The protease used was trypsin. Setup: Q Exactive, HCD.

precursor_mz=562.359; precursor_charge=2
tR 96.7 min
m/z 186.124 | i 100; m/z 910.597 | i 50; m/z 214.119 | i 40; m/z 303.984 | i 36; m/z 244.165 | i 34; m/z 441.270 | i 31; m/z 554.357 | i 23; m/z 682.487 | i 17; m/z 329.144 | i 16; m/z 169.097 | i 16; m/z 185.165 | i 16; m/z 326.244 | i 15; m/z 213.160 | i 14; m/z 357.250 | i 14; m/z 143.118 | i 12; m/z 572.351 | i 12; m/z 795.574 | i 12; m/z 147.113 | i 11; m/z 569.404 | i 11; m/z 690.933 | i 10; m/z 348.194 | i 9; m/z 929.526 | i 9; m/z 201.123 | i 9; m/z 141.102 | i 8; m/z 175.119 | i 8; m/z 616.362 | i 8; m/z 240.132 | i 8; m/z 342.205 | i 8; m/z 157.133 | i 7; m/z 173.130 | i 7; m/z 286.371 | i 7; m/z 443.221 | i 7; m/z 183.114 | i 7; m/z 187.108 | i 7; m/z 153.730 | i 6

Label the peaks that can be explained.
186.124 is a2+; 910.597 is y8+; 214.119 is b2+; 244.165 is y2+; 441.270 is int. VDII; 682.487 is y6+; 329.144 is b3+; 185.165 is int. IV-CO; 326.244 is int. IIV; 213.160 is int. IV; 357.250 is y3+; 795.574 is y7+; 147.113 is y1+; 569.404 is y5+; 342.205 is int. DII

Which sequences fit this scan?
NVDIIVLLPK
Assignment confidence: very high

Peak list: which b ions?
b2 and b3.